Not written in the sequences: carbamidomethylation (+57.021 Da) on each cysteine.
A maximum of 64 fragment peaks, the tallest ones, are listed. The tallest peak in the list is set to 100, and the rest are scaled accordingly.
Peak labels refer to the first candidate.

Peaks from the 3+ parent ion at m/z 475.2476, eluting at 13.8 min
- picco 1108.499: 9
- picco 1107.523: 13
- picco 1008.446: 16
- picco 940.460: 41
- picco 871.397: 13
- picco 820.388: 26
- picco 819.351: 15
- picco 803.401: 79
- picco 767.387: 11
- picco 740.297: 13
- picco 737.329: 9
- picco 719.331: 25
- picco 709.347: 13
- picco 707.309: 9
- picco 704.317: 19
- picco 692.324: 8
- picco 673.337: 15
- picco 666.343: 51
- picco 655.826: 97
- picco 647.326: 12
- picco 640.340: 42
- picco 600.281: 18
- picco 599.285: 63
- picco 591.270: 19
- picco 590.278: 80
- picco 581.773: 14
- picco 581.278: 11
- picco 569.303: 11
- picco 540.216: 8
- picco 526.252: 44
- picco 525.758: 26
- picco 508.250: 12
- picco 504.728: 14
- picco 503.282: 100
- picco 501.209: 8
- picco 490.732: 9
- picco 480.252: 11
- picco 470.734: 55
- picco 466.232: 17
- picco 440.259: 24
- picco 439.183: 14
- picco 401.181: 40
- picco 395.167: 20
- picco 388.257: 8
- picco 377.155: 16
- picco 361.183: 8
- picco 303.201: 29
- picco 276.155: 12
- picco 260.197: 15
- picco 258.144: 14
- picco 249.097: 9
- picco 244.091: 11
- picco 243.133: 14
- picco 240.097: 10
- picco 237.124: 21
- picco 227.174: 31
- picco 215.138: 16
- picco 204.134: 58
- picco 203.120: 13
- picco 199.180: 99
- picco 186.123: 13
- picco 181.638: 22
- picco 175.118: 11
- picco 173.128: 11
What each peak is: {"186.123": "y2-H2O", "199.180": "a2", "204.134": "y2", "215.138": "internal LE-CO", "227.174": "b2", "243.133": "internal LE", "303.201": "y3", "377.155": "internal EQH-H2O", "395.167": "internal EQH", "440.259": "y4", "470.734": "y8(2+)", "501.209": "internal HYAE", "508.250": "internal LEQH", "525.758": "y9-H2O(2+)", "526.252": "y9-NH3(2+)", "569.303": "y5", "590.278": "y10-H2O(2+)", "599.285": "y10(2+)", "640.340": "y6", "655.826": "y11(2+)", "803.401": "y7", "940.460": "y8"}
Potential peptides: {"LLEQHYAEHVGK": "high"}
PTMs: none
Calculated monoisotopic mass: 1422.7256 Da
Error: -3.2 ppm
Matched intensity: 55%
Backbone bonds with an ion: 9 of 11
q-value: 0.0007
From protein: Nucleoside diphosphate kinase (YNK1, P36010)
Location: 48-59
Taxon: Saccharomyces cerevisiae
Measured neutral mass: 1422.721 Da
Order not shown by the fragments: E3-Q4, G11-K12

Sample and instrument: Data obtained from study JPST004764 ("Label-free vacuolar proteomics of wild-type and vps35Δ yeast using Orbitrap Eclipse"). Species of origin: Saccharomyces cerevisiae. Sample details: strain: BY4741; material: isolated vacuoles; genotype: vps35 deletion; time: stationary phase. Protease for the digest: trypsin. Instrument used: Orbitrap Eclipse. Fragmentation used: HCD.